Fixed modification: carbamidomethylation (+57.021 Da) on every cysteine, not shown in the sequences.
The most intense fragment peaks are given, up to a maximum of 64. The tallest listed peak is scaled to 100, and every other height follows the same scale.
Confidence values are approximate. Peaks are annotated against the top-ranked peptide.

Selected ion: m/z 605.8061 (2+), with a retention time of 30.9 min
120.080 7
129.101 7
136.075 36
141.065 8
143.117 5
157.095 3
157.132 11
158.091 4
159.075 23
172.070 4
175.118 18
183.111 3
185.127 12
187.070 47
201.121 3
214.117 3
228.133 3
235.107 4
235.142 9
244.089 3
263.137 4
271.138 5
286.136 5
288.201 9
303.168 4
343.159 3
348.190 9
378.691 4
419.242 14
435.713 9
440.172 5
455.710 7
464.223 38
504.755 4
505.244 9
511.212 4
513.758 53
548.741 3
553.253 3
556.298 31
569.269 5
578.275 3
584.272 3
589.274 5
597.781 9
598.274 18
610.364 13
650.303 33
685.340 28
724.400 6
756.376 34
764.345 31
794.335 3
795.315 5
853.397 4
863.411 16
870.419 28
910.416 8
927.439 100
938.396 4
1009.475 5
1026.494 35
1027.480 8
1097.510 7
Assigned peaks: imm F 120.080; imm Y 136.075; a2 157.132; y1-NH3 158.091; y1 175.118; b2 185.127; b3 348.190; y4 553.253; y5 650.303; y6 764.345; y7 863.411; y9 1097.510
Possible identities: {"IAYVNPAFCR": 0.99}
Mods: only the fixed ones
Theoretical neutral mass: 1209.5965 Da
Backbone bonds with an ion: 7 of 9
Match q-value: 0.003
Measured neutral mass: 1209.598 Da
Residues whose order the peaks leave open: A7-C9

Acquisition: Digestion protease: trypsin. Instrument and fragmentation method: Orbitrap Exploris 480, HCD.